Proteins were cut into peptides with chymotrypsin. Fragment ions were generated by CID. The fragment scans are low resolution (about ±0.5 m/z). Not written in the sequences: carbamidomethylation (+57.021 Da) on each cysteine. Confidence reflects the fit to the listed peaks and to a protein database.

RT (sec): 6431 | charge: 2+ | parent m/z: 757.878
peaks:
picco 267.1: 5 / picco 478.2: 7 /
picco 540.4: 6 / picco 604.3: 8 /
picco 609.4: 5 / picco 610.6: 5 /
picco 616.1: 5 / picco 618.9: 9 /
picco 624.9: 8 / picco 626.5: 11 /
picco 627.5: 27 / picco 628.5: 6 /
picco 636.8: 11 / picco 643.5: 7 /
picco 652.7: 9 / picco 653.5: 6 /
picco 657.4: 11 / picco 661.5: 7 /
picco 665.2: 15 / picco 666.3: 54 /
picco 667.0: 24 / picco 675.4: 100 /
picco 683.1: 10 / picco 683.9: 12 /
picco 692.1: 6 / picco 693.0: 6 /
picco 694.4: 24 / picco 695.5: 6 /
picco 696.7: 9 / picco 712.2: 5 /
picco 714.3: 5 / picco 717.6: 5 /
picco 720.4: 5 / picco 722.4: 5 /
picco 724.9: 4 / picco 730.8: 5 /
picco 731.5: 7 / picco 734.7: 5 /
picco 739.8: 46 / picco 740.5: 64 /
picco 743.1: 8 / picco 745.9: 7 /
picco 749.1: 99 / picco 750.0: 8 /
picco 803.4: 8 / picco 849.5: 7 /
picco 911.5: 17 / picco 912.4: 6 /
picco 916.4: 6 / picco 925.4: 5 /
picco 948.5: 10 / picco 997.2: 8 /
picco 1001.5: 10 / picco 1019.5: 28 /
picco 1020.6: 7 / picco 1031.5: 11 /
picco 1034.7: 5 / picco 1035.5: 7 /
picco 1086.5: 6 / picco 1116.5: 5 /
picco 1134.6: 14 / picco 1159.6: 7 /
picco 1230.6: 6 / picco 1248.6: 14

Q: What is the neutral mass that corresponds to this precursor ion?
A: Multiplying (m/z − 1.00728) by 2 gives a neutral mass of 1513.741 Da.

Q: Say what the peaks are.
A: [(267.1, "y2 +TF"), (666.3, "y6"), (803.4, "y7 +H"), (916.4, "y8 +L"), (1031.5, "y9 +D"), (1159.6, "y10 +Q"), (636.8, "y11 2+ +L"), (849.5, "b7"), (948.5, "b8 +V"), (1019.5, "b9 +A"), (1134.6, "b10 +D"), (1248.6, "b11 +N"), (675.4, "b12 2+ +T"), (478.2, "y4-H2O"), (694.4, "b6-H2O"), (1001.5, "b9-H2O"), (1116.5, "b10-H2O"), (1230.6, "b11-H2O"), (749.1, "p-H2O 2+"), (1020.6, "b9 isotope")]

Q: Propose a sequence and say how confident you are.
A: {"ELLQDLHVADNTF": "high"}

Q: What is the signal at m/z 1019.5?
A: The ion b9 accounts for m/z 1019.5: the first 9 residues (ELLQDLHVA), charge 1+.

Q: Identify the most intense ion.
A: Peak at m/z 675.4, assigned b12 2+: the first 12 residues (ELLQDLHVADNT), charge 2+.